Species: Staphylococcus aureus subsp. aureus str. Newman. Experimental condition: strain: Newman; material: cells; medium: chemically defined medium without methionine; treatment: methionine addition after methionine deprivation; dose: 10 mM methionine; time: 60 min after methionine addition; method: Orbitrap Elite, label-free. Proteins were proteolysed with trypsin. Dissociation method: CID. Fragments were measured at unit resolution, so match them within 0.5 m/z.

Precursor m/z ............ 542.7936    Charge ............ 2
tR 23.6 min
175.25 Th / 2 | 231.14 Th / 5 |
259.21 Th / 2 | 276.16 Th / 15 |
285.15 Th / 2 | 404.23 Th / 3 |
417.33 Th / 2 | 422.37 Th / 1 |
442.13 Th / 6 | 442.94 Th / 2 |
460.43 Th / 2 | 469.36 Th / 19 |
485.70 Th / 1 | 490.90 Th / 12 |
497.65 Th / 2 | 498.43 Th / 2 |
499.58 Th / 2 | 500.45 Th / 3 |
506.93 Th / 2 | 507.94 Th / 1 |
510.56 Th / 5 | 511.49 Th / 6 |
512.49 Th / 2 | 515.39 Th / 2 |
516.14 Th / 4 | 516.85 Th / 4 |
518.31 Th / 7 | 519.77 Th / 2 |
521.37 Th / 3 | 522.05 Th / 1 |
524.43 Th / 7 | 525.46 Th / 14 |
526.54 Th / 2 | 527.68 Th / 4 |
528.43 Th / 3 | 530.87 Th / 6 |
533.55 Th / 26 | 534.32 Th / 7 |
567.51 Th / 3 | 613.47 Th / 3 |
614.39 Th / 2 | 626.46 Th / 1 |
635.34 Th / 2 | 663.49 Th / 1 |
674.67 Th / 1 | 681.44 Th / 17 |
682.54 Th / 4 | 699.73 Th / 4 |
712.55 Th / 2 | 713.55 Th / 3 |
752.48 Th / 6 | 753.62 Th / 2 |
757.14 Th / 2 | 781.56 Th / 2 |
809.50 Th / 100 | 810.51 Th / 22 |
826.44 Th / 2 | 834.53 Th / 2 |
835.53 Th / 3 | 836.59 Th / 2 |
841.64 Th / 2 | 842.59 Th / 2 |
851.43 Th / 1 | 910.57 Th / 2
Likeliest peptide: FKGAYTIER, 99%
PTMs: none
Precursor mass error: +1.2 ppm
Bonds covered: 7 of 8
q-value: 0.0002
Source protein: Peptidyl-tRNA hydrolase (pth, A6QEF5)
Residues: 42-50
Order taken from the database: I7-E8
Interpreted peaks: b2 276.16; b4 404.23; y3 417.33; y8++ 469.36; y4 518.31; prec-H2O++ 533.55; y5 681.44; y5 13C 682.54; y6 752.48; y6 13C 753.62; y7 809.50; y7 13C 810.51; b8 910.57